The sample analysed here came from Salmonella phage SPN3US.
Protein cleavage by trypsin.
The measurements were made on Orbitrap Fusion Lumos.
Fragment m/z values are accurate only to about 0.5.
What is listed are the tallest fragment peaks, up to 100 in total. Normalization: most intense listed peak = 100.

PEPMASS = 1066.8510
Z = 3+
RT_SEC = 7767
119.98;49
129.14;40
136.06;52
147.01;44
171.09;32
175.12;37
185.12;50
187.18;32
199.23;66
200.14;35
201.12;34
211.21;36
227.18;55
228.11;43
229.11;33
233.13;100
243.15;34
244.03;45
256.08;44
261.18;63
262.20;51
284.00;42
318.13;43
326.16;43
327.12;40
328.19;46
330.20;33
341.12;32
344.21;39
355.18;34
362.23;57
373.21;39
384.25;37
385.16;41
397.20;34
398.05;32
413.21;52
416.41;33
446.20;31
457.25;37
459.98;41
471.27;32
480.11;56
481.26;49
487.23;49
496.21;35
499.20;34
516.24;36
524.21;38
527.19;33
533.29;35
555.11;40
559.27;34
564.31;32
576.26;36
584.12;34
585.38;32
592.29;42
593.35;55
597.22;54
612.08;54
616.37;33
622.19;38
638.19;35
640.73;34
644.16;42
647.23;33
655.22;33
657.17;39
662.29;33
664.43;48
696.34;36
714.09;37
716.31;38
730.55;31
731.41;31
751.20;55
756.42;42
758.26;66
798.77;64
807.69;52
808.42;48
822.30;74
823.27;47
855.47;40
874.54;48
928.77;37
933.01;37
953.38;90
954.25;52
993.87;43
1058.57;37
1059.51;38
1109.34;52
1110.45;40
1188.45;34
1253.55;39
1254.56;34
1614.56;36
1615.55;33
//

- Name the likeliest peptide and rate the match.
  GGEDGTLQGMLELLGLPYTGSGVMASALSMDK, confident, 99%

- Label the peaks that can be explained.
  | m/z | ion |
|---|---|
| 953.38 | y9+ |
| 822.30 | y8+ |
| 758.26 | b8+ |
| 480.11 | y4+ |
| 751.20 | y7+ |
| 593.35 | y5+ |
| 136.06 | imm. Y |
| 954.25 | y9+ isotope |
| 1109.34 | y11+ |
| 807.69 | y16++ |
| 664.43 | y6+ |
| 823.27 | y8+ isotope |
| 244.03 | b3+ |
| 147.01 | y1+ |
| 1110.45 | y11+ isotope |
| 1253.55 | y13+ |
| 1059.51 | b11+ |
| 1614.56 | y16+ |
| 1254.56 | y13+ isotope |
| 1188.45 | b12+ |
| 1615.55 | y16+ isotope |

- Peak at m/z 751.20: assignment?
  m/z 751.20 is labelled y7+, which refers to the last 7 residues (SALSMDK), charge 1+.

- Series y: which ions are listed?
  y1, y4, y5, y6, y7, y8, y9, y11, y13 and y16.